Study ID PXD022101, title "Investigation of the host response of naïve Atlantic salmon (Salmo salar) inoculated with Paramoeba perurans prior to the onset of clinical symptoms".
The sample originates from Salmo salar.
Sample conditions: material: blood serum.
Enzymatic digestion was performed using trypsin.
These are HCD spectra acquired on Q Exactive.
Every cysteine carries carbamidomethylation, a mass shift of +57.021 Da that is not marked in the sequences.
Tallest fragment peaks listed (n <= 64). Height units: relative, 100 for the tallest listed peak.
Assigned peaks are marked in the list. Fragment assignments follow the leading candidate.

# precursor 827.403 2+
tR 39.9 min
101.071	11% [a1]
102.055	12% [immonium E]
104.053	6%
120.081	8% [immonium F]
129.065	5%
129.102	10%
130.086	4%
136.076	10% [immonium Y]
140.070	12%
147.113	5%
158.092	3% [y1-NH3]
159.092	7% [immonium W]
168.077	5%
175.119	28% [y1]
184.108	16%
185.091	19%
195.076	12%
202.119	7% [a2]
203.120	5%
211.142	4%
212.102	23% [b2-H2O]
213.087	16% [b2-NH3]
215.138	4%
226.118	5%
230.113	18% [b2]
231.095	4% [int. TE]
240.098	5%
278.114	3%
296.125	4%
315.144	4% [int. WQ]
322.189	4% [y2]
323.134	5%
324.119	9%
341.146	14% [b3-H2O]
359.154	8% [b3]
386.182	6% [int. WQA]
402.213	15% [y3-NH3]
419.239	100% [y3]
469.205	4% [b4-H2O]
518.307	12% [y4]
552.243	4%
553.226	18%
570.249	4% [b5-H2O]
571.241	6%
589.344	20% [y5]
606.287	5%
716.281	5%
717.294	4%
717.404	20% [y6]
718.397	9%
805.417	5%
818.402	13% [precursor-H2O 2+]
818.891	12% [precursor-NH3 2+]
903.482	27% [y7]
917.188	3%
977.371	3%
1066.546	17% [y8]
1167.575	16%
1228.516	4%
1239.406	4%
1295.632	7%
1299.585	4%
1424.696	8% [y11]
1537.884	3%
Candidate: QTEQTYWQAVPFR (prob. 99%)
Share of listed intensity explained: 65%
Bonds covered: 10 of 12
Taxon: Salmo salar
Order not shown by the fragments: Q1-T2, Q4-T5